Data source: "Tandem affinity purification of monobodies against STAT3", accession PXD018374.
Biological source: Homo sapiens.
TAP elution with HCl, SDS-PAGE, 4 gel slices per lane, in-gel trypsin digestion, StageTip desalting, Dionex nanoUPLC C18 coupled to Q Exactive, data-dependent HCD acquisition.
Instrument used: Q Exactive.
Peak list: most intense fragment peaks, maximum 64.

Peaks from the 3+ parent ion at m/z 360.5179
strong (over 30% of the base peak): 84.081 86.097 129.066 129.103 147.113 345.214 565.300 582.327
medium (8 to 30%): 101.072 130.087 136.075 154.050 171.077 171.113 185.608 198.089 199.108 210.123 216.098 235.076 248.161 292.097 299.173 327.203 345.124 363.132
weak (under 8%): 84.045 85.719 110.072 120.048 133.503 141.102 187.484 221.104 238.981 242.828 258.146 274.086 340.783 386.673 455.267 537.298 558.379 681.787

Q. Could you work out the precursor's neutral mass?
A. By the relation M = (m/z − 1.00728) × 3, M is 1078.532 Da.

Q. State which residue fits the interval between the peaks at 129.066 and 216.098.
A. The residue mass of serine (S) is 87.032, which matches the gap of 87.032.

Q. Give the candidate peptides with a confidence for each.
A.
#1 AGSM[+15.9949]VSSVPTK 99%

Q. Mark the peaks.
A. 84.081 [immonium K-NH3]; 101.072 [a2]; 129.066 [b2]; 129.103 [y1-H2O]; 130.087 [y1-NH3]; 147.113 [y1]; 171.113 [internal PT-CO]; 198.089 [b3-H2O]; 199.108 [internal PT]; 216.098 [b3]; 235.076 [internal SM[+15.9949]]; 248.161 [y2]; 274.086 [internal GSM[+15.9949]-H2O]; 292.097 [internal GSM[+15.9949]]; 327.203 [y3-H2O]; 345.124 [b4-H2O]; 345.214 [y3]; 363.132 [b4]

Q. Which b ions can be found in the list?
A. b2, b3 and b4.